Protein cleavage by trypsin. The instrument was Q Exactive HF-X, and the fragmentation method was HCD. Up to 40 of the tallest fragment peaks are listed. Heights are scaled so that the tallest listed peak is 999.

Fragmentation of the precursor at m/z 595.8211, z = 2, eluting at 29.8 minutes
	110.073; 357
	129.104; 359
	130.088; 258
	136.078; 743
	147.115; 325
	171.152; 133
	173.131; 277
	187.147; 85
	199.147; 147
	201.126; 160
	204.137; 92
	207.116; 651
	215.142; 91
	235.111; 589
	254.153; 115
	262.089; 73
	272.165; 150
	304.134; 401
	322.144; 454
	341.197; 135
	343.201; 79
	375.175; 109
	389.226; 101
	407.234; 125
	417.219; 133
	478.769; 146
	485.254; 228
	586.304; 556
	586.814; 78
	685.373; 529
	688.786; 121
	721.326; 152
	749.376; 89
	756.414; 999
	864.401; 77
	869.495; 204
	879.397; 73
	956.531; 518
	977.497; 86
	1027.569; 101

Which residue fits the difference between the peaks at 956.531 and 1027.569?
Here the gap is 71.038, a match for alanine (A) with its residue mass of 71.037.

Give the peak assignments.
  110.073 imm H
  129.104 y1-H2O
  130.088 y1-NH3
  136.078 imm Y
  147.115 y1
  173.131 SI-CO internal
  201.126 SI internal
  204.137 y2
  207.116 a2
  235.111 b2
  254.153 ASI-H2O internal
  272.165 ASI internal
  304.134 b3-H2O
  322.144 b3
  341.197 y3
  343.201 ASIA internal
  417.219 b4-H2O
  478.769 y10^2
  485.254 y5
  586.304 y6
  586.814 precursor-H2O^2
  685.373 y7
  756.414 y8
  869.495 y9
  956.531 y10
  1027.569 y11

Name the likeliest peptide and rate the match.
YASIAVTGSHGK [very high]

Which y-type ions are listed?
y1, y2, y3, y5, y6, y7, y8, y9, y10 and y11.